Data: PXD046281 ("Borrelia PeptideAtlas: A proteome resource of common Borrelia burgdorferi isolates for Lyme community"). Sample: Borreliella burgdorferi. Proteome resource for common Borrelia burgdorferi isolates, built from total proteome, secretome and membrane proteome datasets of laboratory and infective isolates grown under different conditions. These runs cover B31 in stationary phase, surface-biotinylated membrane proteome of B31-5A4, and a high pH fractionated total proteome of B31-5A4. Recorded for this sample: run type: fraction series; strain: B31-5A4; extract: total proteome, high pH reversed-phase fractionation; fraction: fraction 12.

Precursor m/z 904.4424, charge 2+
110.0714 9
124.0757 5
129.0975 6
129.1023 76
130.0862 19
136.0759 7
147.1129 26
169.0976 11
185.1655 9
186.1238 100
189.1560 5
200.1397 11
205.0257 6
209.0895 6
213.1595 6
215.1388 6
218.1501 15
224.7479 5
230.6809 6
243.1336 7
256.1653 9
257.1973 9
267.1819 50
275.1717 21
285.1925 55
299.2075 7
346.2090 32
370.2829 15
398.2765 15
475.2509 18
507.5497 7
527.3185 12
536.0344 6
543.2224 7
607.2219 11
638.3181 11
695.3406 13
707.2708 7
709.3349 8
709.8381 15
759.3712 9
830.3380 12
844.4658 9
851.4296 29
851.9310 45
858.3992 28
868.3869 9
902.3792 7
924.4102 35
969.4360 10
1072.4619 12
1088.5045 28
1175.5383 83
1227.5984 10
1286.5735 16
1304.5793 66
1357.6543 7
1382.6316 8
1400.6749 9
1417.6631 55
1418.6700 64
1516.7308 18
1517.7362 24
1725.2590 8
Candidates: {"[Acetyl]-GKVLESFM[Oxidation]YGYEAGAK": "90%"}
Modified residues: acetylation on the N-terminus and oxidation on M8 | Calculated mass: 1806.8498 Da | Explained intensity: 49% | Measured neutral mass: 1806.870 Da
Fragment assignments: 147.1129 (y1+ +K); 218.1501 (y2+ +A); 275.1717 (y3+ +G); 346.2090 (y4+ +A); 475.2509 (y5+ +E); 638.3181 (y6+ +Y); 695.3406 (y7+ +G); 858.3992 (y8+ +Y); 129.1023 (y1-H2O+); 130.0862 (y1-NH3+); 1088.5045 (y10-CH4SO+); 1175.5383 (y11-CH4SO+); 1304.5793 (y12-CH4SO+); 1417.6631 (y13-CH4SO+); 1516.7308 (y14-CH4SO+); 200.1397 (a2+); 299.2075 (a3+); 136.0759 (immonium Y); 1418.6700 (y13-CH4SO+ 13C); 1517.7362 (y14-CH4SO+ 13C)